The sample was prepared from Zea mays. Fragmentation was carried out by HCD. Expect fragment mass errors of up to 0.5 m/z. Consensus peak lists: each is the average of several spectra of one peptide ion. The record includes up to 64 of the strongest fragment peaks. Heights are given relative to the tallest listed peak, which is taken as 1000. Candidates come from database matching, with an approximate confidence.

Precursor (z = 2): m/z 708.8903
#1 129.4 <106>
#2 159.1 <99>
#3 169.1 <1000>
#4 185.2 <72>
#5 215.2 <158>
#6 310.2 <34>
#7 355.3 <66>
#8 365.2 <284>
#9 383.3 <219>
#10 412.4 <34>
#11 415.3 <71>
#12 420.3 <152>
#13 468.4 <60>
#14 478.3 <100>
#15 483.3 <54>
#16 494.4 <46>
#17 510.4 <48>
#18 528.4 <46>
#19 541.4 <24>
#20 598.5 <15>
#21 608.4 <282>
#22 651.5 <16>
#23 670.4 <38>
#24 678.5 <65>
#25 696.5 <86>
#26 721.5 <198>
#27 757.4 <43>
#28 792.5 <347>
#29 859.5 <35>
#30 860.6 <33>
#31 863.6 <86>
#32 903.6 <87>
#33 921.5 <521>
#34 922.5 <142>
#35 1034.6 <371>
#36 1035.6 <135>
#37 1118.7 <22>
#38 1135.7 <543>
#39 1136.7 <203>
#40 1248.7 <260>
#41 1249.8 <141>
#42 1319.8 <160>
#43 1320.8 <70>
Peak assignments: 159.1 (imm W), 169.1 (b2), 355.3 (a4), 365.2 (b4-H2O), 383.3 (b4), 420.3 (y3), 468.4 (a5), 478.3 (b5-H2O), 608.4 (y5), 678.5 (b7-H2O), 696.5 (b7), 721.5 (y6), 792.5 (y7), 903.6 (y8-H2O), 921.5 (y8), 922.5 (y8 M+1), 1034.6 (y9), 1035.6 (y9 M+1), 1118.7 (y10-NH3), 1135.7 (y10), 1136.7 (y10 M+1), 1248.7 (y11), 1249.8 (y11 M+1), 1319.8 (y12), 1320.8 (y12 M+1)
Top hit: PALTLEALTSWSK
ID confidence: 0.99
Molecular formula: C65H105N15O20
Bonds covered: 9 of 12
Order taken from the database: T9-S10, W11-K13